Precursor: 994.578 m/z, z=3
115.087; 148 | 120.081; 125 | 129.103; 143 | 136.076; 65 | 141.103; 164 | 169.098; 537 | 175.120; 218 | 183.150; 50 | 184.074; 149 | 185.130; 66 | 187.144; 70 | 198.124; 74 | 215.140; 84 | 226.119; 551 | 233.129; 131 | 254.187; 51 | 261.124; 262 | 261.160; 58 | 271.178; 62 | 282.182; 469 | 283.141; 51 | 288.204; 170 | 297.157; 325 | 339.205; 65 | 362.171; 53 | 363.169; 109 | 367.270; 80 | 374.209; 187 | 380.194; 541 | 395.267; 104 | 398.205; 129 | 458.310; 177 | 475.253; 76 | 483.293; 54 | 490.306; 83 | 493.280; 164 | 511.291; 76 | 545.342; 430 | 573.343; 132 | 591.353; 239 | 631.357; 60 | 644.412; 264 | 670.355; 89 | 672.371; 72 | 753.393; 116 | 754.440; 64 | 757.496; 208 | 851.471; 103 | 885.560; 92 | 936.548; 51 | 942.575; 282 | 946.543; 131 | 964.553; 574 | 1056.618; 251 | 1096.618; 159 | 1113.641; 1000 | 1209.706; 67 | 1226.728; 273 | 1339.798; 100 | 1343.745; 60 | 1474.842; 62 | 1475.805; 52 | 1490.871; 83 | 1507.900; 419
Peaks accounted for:
- y11, 1113.641
- b8, 964.553
- int. PQ, 226.119
- int. PA, 169.098
- int. LPA, 282.182
- y5, 545.342
- y15, 1507.900
- int. PQA, 297.157
- y9, 942.575
- y12, 1226.728
- y6, 644.412
- int. PY, 261.124
- y10, 1056.618
- b5, 591.353
- y1, 175.120
- y7, 757.496
- int. PYL, 374.209
- y4, 458.310
- y2, 288.204
- int. PA-CO, 141.103
- y11-NH3, 1096.618
- b5-H2O, 573.343
- b8-H2O, 946.543
- int. PY-CO, 233.129
- int. PQAT, 398.205
- immonium F, 120.081
- int. LPAL, 395.267
- b7, 851.471
- y13, 1339.798
- y8, 885.560
- int. PYLPQA, 670.355
- int. TL, 215.140
- b4, 490.306
- y15-NH3, 1490.871
- int. PQATL, 511.291
- int. TPYL, 475.253
- int. PQ-CO, 198.124
- b12-H2O++, 672.371
- int. TL-CO, 187.144
- y12-NH3, 1209.706
- int. AL, 185.130
- immonium Y, 136.076
- int. LPQ, 339.205
- y2-NH3, 271.178
- b13, 1474.842
- b12-H2O, 1343.745
- int. LF, 261.160
- int. TPY, 362.171
Sequence: KTLFTPYLPQATLPALLGNGQLVSGILR (high, 99%)
Modifications: none; Chemical formula: C139H229N35O37; Calculated monoisotopic mass: 2980.7114 Da; Bonds covered: 17 of 27; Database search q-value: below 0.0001; From protein: Cell wall biogenesis protein phosphatase Ssd1 (gul-1, Q1K842); Species: Neurospora crassa; Order not fixed by the main ion series: K1-F4, P6-Y7, P9-L13, P14-A15, G25-I26

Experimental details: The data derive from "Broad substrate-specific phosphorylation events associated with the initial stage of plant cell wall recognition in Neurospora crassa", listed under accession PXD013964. The sample was prepared from Neurospora crassa. Peptides were generated by digestion with trypsin. The measurements were made on Q Exactive.